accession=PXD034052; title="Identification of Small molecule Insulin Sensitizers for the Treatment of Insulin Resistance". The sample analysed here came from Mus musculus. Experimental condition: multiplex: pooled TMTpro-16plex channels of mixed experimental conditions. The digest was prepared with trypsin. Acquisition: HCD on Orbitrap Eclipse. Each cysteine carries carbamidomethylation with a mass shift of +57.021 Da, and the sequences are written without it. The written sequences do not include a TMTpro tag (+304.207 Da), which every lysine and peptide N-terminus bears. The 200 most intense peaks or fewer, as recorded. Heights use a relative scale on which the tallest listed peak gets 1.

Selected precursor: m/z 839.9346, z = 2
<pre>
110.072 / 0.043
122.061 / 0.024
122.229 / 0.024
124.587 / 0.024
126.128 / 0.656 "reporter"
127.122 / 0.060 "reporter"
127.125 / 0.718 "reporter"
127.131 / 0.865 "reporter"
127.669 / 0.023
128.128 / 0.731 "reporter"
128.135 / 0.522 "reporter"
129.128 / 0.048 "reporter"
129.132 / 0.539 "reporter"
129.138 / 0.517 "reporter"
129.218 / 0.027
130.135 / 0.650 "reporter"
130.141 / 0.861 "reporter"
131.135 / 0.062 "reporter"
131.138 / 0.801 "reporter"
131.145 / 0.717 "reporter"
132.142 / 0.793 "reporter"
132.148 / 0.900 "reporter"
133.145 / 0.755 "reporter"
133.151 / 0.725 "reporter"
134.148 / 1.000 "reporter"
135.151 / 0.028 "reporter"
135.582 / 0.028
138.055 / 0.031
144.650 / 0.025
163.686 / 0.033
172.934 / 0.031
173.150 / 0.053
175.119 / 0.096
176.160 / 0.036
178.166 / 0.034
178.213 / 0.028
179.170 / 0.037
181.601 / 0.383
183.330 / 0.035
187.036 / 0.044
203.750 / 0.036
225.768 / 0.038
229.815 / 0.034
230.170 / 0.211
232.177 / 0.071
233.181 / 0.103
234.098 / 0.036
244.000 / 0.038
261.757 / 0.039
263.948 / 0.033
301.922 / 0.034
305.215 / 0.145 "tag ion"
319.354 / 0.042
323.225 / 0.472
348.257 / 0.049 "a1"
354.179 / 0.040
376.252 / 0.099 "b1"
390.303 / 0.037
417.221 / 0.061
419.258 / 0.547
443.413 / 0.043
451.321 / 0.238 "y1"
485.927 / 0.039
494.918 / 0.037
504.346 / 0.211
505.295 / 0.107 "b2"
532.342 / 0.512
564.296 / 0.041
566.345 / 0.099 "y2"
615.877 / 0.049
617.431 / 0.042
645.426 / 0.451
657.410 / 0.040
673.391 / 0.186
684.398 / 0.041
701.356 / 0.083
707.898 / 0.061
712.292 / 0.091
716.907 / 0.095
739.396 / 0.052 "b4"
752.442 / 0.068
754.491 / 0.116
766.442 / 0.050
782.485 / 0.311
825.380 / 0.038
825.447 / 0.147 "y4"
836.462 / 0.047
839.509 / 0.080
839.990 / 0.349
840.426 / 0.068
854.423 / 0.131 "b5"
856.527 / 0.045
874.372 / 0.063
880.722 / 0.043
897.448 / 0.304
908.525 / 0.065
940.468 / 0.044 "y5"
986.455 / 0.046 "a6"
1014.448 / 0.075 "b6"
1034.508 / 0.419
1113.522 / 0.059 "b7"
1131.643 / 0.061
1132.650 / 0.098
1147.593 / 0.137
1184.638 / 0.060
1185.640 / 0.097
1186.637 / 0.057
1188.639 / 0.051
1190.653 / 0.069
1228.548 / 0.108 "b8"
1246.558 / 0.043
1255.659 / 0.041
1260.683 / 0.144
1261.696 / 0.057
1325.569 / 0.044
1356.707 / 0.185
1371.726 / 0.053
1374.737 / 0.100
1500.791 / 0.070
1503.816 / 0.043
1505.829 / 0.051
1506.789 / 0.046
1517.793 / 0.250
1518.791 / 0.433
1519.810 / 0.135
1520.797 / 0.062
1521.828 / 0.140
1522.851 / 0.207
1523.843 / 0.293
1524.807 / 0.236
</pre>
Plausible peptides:
* AEYADCVDK	90%
Modified residues: only the fixed ones; Elemental formula: C60[13C]14H117N13[15N]4O24S; Matched intensity: 56%; Cleavages seen: 7 of 8; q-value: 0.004; Taxon: Mus musculus; Order not fixed by the main ion series: Y3-A4